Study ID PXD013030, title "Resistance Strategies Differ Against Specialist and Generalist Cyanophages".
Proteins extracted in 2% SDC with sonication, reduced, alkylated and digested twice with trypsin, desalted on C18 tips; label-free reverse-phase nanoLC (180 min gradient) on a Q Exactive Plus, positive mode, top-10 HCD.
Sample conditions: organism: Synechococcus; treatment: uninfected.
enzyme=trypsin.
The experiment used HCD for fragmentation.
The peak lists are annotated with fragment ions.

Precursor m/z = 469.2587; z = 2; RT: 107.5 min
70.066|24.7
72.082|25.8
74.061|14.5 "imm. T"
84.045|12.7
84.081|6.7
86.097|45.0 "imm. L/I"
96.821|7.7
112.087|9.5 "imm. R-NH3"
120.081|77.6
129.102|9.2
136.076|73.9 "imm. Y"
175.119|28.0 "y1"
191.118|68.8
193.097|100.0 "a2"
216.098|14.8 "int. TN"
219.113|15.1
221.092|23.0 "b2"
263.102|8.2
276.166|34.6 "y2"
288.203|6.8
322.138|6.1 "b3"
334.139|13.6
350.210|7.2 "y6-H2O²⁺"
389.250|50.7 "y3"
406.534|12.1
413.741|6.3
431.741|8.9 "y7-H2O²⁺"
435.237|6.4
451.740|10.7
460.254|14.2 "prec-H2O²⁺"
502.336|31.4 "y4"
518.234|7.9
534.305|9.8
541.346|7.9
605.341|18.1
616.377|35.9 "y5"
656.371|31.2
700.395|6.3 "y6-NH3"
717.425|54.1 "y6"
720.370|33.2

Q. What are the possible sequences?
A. {"GYTNLLTR": "99%"}

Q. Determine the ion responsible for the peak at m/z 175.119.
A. mz=175.119; ion=y1; description=the last residue (R), charge 1+

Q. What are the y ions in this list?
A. y1, y2, y3, y4, y5 and y6.